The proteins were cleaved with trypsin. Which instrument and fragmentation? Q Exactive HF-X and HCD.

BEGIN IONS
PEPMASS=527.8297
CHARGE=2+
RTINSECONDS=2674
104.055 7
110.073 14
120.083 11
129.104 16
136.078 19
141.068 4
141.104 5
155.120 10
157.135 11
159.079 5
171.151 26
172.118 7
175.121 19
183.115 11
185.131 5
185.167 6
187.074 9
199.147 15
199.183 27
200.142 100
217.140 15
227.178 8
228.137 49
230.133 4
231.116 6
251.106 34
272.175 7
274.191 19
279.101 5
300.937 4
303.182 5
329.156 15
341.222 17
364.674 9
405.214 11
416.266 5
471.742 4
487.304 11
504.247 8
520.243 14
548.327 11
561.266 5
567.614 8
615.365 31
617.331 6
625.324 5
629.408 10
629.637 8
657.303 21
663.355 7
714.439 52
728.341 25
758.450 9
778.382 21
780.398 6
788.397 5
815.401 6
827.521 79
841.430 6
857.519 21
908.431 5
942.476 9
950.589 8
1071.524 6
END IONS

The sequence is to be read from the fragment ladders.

The precursor at m/z 527.8297 with charge 2+ has a neutral mass of 1053.645 Da.

In the y series, reading runs from the C-terminus and begins at water plus a proton (19.018):
y1 175.121: +156.103 = R
y2 303.182: +128.061 = Q
y3 416.266: +113.084 = L/I
y4 487.304: +71.038 = A
y5 615.365: +128.061 = Q
y6 714.439: +99.074 = V
y7 827.521: +113.082 = L/I
Final y -> MH+: 227.13 = a gap that may be A + R, or L/I + N, or Q + V (this step gives no order)

From a start of one proton (1.007), the b ions read from the N-terminal end:
b2 228.137: +227.130 = a gap that may be A + R, or L/I + N, or Q + V (this step gives no order)
b3 341.222: +113.085 = L/I

From these steps alone: [227.130 Da]LVQALQR. Any L could be I.

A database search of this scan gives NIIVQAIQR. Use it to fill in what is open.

227.130 Da is NI, whose residues add up to 227.127.
The whole peptide comes to 1053.629 Da, against 1053.645 measured.

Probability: 0.99
Fragment annotation: y1+ 175.121, a2+ 200.142, b2+ 228.137, y2+ 303.182, b3+ 341.222, y3+ 416.266, y4+ 487.304, y5+ 615.365, y6+ 714.439, y7+ 827.521